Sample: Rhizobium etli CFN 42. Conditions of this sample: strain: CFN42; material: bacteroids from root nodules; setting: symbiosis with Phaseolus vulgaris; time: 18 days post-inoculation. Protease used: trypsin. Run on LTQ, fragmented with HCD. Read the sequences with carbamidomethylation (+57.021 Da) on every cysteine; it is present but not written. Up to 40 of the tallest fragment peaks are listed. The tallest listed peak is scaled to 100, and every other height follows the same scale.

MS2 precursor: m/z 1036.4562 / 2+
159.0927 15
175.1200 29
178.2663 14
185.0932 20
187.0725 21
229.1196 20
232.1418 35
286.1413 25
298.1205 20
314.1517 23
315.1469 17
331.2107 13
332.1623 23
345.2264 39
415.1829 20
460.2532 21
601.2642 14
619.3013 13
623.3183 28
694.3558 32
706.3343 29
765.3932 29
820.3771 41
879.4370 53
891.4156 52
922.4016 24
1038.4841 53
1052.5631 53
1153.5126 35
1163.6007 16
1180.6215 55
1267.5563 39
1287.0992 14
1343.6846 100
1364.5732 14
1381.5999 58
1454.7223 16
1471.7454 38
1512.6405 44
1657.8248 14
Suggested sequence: LDPSFMNNDFANSCQVGR, 99%
Calculated mass: 2070.8888 Da
Precursor error: +4.4 ppm
Explained intensity: 46%
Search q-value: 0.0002
Protein match: Hypothetical conserved protein (RHE_PE00362, Q2K101)
Neutral mass: 2070.898 Da
Order taken from the database: L1-D2, P3-F5, C14-Q15
Ion assignments: y1 (175.1200), y2 (232.1418), y3 (331.2107), y5 (619.3013), y6 (706.3343), y7 (820.3771), y8 (891.4156), y9 (1038.4841), y10 (1153.5126), y11 (1267.5563), y12 (1381.5999), y13 (1512.6405), y16^2+ (922.4016), b2 (229.1196), y12-NH3 (1364.5732), int. PS (185.0932), int. PSF-H2O (314.1517), int. PSF (332.1623)